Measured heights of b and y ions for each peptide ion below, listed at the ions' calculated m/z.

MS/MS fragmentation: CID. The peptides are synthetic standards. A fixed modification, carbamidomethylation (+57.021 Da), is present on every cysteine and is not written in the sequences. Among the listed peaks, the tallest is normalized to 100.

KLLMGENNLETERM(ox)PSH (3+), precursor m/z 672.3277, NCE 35
'242.186': 2 b2+
'243.109': 1 y2+
'244.102': 1 y4++
'272.170': 1 b5++
'322.153': 3 y5++
'336.691': 1 b6++
'340.162': 7 y3+
'355.270': 4 b3+
'386.674': 1 y6++
'437.198': 6 y7++
'450.734': 2 b8++
'486.311': 7 b4+
'487.197': 4 y4+
'501.719': 1 y8++
'507.276': 2 b9++
'543.332': 2 b5+
'558.261': 3 y9++
'571.797': 2 b10++
'615.283': 2 y10++
'622.321': 2 b11++
'643.298': 7 y5+
'686.842': 1 b12++
'736.825': 3 y12++
'765.336': 49 y13++
'772.341': 5 y6+
'786.418': 2 b7+
'830.856': 54 y14++
'838.411': 12 b14++
'873.388': 13 y7+
'886.937': 2 b15++
'887.398': 100 y15++
'900.461': 10 b8+
'930.453': 54 b16++
'943.940': 77 y16++
'1002.431': 9 y8+
'1013.545': 3 b9+
'1115.515': 1 y9+
'1142.587': 4 b10+
'1229.558': 1 y10+
'1243.635': 1 b11+
'1343.601': 1 y11+
'1372.678': 2 b12+
'1472.643': 1 y12+
'1528.779': 1 b13+
'1529.665': 1 y13+
'1660.705': 1 y14+

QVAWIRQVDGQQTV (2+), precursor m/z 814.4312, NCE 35
'228.134': 1 b2+
'299.171': 5 b3+
'347.193': 12 y3+
'475.251': 2 y4+
'485.251': 7 b4+
'491.285': 1 b8++
'532.273': 10 y5+
'572.309': 1 y10++
'577.309': 1 b10++
'598.335': 13 b5+
'641.339': 9 b11++
'647.299': 22 y6+
'665.349': 8 y11++
'705.368': 65 b12++
'750.402': 2 y13++
'754.436': 16 b6+
'755.892': 100 b13++
'874.427': 10 y8+
'882.494': 8 b7+
'981.563': 58 b8+
'1030.528': 40 y9+
'1096.590': 48 b9+
'1143.612': 20 y10+
'1153.611': 8 b10+
'1281.670': 42 b11+
'1329.691': 11 y11+
'1400.728': 12 y12+
'1409.728': 3 b12+
'1499.797': 1 y13+
'1510.776': 1 b13+

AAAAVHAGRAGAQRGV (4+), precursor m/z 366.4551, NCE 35
'118.086': 1 y1+
'143.081': 5 b2+
'166.108': 1 y3++
'175.108': 1 y2+
'214.119': 1 b3+
'230.137': 1 y4++
'261.145': 1 b6++
'265.656': 1 y5++
'269.152': 1 b9+++
'272.160': 1 y8+++
'285.156': 1 b4+
'291.167': 1 y9+++
'294.167': 1 y6++
'296.664': 1 b7++
'314.846': 1 y10+++
'329.685': 1 y7++
'331.209': 1 y3+
'335.518': 1 b12+++
'360.532': 1 y11+++
'378.204': 1 b13+++
'384.224': 1 b5+
'393.555': 3 y12+++
'403.225': 1 b9++
'407.736': 1 y8++
'417.234': 7 y13+++
'430.238': 1 b14+++
'438.744': 1 b10++
'440.913': 100 y14+++
'449.245': 1 b15+++
'459.267': 1 y4+
'464.592': 32 y15+++
'471.765': 4 y10++
'502.773': 1 b12++
'521.283': 1 b6+
'530.305': 1 y5+
'540.294': 2 y11++
'587.326': 1 y6+
'589.829': 1 y12++
'592.320': 1 b7+
'625.347': 1 y13++
'644.853': 1 b14++
'649.342': 1 b8+
'658.363': 1 y7+

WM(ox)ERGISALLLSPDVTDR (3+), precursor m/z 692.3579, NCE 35
'290.146': 2 y2+
'303.148': 2 y5++
'310.136': 2 b4++
'334.122': 2 b2+
'351.674': 11 y6++
'391.194': 9 y3+
'395.189': 9 b6++
'395.190': 9 y7++
'438.705': 4 b7++
'451.733': 6 y8++
'463.165': 4 b3+
'474.224': 7 b8++
'490.262': 18 y4+
'508.275': 12 y9++
'530.766': 31 b9++
'587.308': 74 b10++
'600.335': 17 y11++
'605.289': 26 y5+
'619.266': 17 b4+
'643.850': 100 b11++
'643.851': 100 y12++
'676.287': 18 b5+
'687.366': 2 b12++
'700.393': 7 y13++
'702.342': 99 y6+
'789.371': 95 b6+
'789.374': 95 y7+
'793.406': 20 b14++
'842.940': 14 b15++
'871.476': 5 y16++
'876.403': 17 b7+
'893.464': 14 b16++
'902.458': 65 y8+
'947.440': 11 b8+
'950.977': 32 b17++
'1015.542': 14 y9+
'1060.524': 11 b9+
'1128.626': 3 y10+
'1173.609': 12 b10+
'1199.663': 2 y11+
'1286.693': 4 b11+
'1286.695': 4 y12+
'1373.725': 1 b12+
'1456.801': 1 y14+
'1684.873': 1 b15+

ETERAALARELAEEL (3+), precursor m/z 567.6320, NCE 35
'231.098': 1 b2+
'261.145': 5 y2+
'294.143': 1 b5++
'360.140': 1 b3+
'386.203': 1 b7++
'390.187': 4 y3+
'421.722': 1 b8++
'430.230': 1 y7++
'461.224': 8 y4+
'499.773': 2 b9++
'574.308': 1 y5+
'587.278': 1 b5+
'593.327': 1 y11++
'620.836': 41 b11++
'656.354': 26 b12++
'658.315': 1 b6+
'671.378': 1 y12++
'703.351': 1 y6+
'720.876': 56 b13++
'735.899': 1 y13++
'771.400': 1 b7+
'785.397': 100 b14++
'786.423': 36 y14++
'842.437': 1 b8+
'859.452': 1 y7+
'930.489': 1 y8+
'998.538': 1 b9+
'1043.573': 1 y9+
'1114.610': 1 y10+
'1185.647': 1 y11+